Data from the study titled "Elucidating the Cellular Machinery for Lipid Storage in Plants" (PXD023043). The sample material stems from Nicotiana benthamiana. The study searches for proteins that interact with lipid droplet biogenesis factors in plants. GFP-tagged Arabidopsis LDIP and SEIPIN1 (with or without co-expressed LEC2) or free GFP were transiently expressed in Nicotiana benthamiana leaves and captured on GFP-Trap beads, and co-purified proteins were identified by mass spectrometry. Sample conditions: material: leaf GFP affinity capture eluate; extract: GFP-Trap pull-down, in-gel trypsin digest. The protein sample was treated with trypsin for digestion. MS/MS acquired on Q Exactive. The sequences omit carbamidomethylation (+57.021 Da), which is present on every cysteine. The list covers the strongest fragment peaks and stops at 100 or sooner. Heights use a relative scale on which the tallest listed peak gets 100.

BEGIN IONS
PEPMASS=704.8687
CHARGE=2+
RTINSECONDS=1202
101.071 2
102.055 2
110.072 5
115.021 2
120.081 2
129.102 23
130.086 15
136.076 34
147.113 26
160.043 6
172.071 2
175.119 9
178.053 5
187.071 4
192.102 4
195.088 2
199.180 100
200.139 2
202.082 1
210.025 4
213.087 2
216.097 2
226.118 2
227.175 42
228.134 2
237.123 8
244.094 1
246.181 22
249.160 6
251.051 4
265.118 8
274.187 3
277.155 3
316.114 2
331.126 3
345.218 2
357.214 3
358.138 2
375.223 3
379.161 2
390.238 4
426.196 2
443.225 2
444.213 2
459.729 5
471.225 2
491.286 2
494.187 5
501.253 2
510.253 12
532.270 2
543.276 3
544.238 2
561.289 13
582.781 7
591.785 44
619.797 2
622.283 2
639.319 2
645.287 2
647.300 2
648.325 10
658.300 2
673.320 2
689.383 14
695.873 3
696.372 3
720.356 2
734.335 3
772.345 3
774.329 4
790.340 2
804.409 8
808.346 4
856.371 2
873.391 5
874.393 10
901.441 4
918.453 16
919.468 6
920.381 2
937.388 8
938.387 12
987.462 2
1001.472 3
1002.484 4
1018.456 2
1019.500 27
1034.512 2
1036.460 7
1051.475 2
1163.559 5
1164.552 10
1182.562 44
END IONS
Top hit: LIYTNDKGEEVK [99%]
Mods: none
Formula: C62H101N15O22
Cleavages seen: 10 of 11
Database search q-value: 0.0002
Order not shown by the fragments: G8-E9
Labelled peaks:
147.113	y1
246.181	y2
375.223	y3
561.289	y5
689.383	y6
804.409	y7
918.453	y8
459.729	y8++
1019.500	y9
510.253	y9++
1182.562	y10
591.785	y10++
648.325	y11++
227.175	b2
390.238	b3
491.286	b4
720.356	b6
1034.512	b9
1163.559	b10
129.102	y1-H2O
130.086	y1-NH3
357.214	y3-H2O
543.276	y5-H2O
501.253	y9-H2O++
1164.552	y10-H2O
582.781	y10-H2O++
639.319	y11-H2O++
199.180	a2
187.071	int. GE
216.097	int. TN
237.123	int. YT-CO
249.160	int. IY-CO
265.118	int. YT
277.155	int. IY
316.114	int. GEE
331.126	int. TND
379.161	int. YTN
494.187	int. YTND
102.055	imm E
136.076	imm Y